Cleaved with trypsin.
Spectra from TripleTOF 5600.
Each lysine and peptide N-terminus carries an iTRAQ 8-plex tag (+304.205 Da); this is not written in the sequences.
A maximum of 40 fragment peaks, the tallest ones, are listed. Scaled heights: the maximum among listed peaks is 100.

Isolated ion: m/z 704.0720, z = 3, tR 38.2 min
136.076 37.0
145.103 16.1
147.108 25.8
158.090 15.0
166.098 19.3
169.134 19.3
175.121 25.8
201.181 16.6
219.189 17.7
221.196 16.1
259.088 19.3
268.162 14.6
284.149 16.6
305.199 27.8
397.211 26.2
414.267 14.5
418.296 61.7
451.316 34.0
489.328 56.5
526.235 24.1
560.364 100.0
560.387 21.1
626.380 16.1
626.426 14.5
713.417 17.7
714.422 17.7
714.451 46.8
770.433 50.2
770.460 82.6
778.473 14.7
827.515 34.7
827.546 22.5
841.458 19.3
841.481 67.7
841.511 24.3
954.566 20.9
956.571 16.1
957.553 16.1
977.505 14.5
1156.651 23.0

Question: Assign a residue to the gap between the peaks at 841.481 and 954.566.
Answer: A difference of 113.085 is observed; it matches leucine or isoleucine (L/I), residue mass 113.084.

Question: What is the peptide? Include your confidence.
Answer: IAAPGLEEALAGSPVIAAR, confident, 99%

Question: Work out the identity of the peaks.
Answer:
* 560.364 = b3
* 770.460 = y8
* 841.481 = y9
* 418.296 = b1
* 489.328 = b2
* 714.451 = b5
* 827.515 = b6
* 175.121 = y1
* 1156.651 = b9
* 954.566 = y10
* 713.417 = y7
* 956.571 = b7
* 158.090 = y1-NH3
* 268.162 = internal PGL